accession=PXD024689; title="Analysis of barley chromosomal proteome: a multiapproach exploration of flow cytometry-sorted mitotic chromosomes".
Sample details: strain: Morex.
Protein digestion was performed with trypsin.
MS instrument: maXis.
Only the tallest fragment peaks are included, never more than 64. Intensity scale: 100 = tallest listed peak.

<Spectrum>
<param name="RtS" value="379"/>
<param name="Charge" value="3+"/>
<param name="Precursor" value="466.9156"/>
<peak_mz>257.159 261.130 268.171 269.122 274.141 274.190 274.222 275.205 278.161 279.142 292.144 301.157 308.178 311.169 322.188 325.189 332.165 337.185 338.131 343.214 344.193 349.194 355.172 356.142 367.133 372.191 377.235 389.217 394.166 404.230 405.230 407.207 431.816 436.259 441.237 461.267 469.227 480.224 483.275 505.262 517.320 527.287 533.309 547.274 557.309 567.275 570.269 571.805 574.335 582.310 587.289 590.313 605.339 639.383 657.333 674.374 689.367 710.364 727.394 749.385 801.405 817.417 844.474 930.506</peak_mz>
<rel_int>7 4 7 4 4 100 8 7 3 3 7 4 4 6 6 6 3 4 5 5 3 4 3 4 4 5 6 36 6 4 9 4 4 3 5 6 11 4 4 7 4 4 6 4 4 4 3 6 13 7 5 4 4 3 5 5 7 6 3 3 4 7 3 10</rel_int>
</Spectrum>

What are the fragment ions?
274.190 [y2]; 389.217 [y3]; 517.320 [y4]; 574.335 [y5]; 689.367 [y6]; 817.417 [y7]; 930.506 [y8]; 261.130 [b2]; 332.165 [b3]; 469.227 [b4]; 582.310 [b5]; 710.364 [b6]; 257.159 [y2-NH3]; 372.191 [y3-NH3]; 557.309 [y5-NH3]; 405.230 [b4-CH4SO]; 322.188 [int(AHL)]; 356.142 [int(M(ox)AH)]

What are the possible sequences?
{"IM(ox)AHLQDGKDVR": "99%"}